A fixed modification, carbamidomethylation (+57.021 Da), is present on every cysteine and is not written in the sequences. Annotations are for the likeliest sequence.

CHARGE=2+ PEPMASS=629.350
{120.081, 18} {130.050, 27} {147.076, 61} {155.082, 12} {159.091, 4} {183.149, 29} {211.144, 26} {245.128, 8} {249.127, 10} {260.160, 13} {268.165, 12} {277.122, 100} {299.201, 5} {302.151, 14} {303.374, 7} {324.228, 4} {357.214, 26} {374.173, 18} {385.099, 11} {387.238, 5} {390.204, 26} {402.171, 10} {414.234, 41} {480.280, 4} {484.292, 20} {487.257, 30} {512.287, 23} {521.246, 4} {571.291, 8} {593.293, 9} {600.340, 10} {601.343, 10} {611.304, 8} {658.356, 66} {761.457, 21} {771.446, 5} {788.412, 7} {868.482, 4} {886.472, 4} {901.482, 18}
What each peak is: 147.076 = y1 +Q, 260.160 = y2 +L, 357.214 = y3 +P, 414.234 = y4 +G, 658.356 = y6 +PF, 771.446 = y7 +L, 868.482 = y8 +P, 277.122 = b2 +IM[+31.9898], 390.204 = b3 +I, 487.257 = b4 +P, 600.340 = b5 +L, 901.482 = b8 +PFG, 130.050 = y1-NH3, 249.127 = a2, 155.082 = internal GP, 183.149 = internal IP-CO, 211.144 = internal IP, 245.128 = internal PF, 268.165 = internal GPL, 302.151 = internal PFG, 324.228 = internal IPL, 374.173 = internal M[+31.9898]IP, 512.287 = internal PLPFG, 120.081 = Imm-F
Assignment: IM[+31.9898]IPLPFGPLQ
How sure: highly likely
Elemental formula: C60H96N12O15S
Calculated monoisotopic mass: 1256.6839 Da
Backbone bonds with an ion: 8 of 10
From protein: Protein NipSnap-like 2 (GBAS, A0A2B4RQD1)
Precursor neutral mass: 1256.685 Da
Stretches of unproven order: I1-M2, P6-F7

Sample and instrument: Enzymatic digestion was performed using trypsin. Which fragmentation method? HCD.